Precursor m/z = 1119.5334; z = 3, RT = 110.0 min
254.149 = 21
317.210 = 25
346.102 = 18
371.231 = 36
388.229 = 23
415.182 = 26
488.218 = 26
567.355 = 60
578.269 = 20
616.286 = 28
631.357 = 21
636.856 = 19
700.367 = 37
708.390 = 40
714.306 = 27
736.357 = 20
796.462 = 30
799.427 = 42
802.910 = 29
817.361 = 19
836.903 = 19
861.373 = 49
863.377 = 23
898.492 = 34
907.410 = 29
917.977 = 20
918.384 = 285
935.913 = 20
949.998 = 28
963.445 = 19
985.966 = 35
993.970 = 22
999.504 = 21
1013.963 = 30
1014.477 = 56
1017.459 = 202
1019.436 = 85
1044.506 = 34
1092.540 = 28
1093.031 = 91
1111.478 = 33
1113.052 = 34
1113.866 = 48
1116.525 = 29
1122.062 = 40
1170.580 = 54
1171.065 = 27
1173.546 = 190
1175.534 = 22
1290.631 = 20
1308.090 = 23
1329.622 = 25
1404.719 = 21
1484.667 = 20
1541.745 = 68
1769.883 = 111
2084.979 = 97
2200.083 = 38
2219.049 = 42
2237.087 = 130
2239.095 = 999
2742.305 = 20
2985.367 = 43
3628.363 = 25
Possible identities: {"VTAVPVSAADSTEELAEVEEGVGVVGEDNDAAAR": "probable, 90%"}
Mods: none
Mass error: -3.6 ppm
Matched intensity: 37%
Cleavages seen: 13 of 33
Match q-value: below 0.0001
Protein match: M-phase phosphoprotein 8 (MPHOSPH8, Q99549)
Residues: 10-43
Measured neutral mass: 3355.578 Da
Ion assignments: y9 at 918.38, y10 at 1017.46, y12 at 1173.55, b18 at 1769.88, b21 at 2084.98, b16 at 1541.75, b6 at 567.36, y8 at 861.37, precursor-NH3³⁺ at 1113.87, b4 at 371.23, b9 at 796.46, y11 at 1116.53, y23-H2O²⁺ at 1171.07, y7-H2O at 714.31, VEEG internal at 415.18, y14 at 1329.62, y26-NH3²⁺ at 1308.09, y4 at 388.23, b3-H2O at 254.15, y30-H2O²⁺ at 1484.67, y12-H2O²⁺ at 578.27

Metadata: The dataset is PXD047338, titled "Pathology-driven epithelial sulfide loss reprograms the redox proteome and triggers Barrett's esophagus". Derived from Homo sapiens. The protease used was trypsin. These spectra were measured on timsTOF Pro 2.